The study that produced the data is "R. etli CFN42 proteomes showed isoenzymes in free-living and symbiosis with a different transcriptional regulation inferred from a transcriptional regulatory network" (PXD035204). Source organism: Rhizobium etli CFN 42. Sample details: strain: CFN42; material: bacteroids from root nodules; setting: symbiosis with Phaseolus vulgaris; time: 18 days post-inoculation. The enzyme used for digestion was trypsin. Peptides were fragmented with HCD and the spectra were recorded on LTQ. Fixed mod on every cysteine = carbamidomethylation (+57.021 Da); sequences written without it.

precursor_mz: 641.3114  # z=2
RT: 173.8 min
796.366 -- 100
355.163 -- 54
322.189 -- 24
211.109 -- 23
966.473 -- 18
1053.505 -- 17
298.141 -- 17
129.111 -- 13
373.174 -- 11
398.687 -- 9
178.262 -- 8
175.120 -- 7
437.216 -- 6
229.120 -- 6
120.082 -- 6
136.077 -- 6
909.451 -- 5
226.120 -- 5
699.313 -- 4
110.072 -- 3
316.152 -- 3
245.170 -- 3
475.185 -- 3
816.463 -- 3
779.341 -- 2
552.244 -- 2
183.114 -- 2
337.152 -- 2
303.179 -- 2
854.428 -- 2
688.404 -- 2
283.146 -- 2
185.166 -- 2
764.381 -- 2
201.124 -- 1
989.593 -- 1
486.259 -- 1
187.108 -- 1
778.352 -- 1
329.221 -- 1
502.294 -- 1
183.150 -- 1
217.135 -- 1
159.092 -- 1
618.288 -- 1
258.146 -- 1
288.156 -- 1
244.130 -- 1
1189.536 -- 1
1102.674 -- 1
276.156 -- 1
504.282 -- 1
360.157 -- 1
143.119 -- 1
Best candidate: (ac)-SVSGLPFDDFR
Est. probability: 99%
Modified residues: acetylation on the N-terminus | Elemental formula: C58H84N14O19 | Monoisotopic mass: 1280.6037 Da | Precursor error: +3.5 ppm | Cleavages seen: 9 of 10 | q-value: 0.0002 | Protein match: Nicotinate-nucleotide--dimethylbenzimidazole phosphoribosyltransferase (cobT, Q2K7G6) | Position in protein: 2-12 | Organism: Rhizobium etli | Precursor neutral mass: 1280.608 Da | Order taken from the database: S1-V2
Peak annotations: 120.082 = imm F, 175.120 = y(1), 187.108 = int. VS, 201.124 = a(2), 211.109 = b(2)-H2O, 226.120 = int. VSG-H2O, 229.120 = b(2), 244.130 = int. VSG, 258.146 = int. SGL, 288.156 = a(3), 298.141 = b(3)-H2O, 316.152 = b(3), 322.189 = y(2), 355.163 = b(4)-H2O, 360.157 = int. PFD, 373.174 = b(4), 398.687 = y(6)(2+), 437.216 = y(3), 475.185 = int. PFDD, 486.259 = b(5), 552.244 = y(4), 699.313 = y(5), 778.352 = y(6)-H2O, 779.341 = y(6)-NH3, 796.366 = y(6), 909.451 = y(7), 966.473 = y(8), 1053.505 = y(9)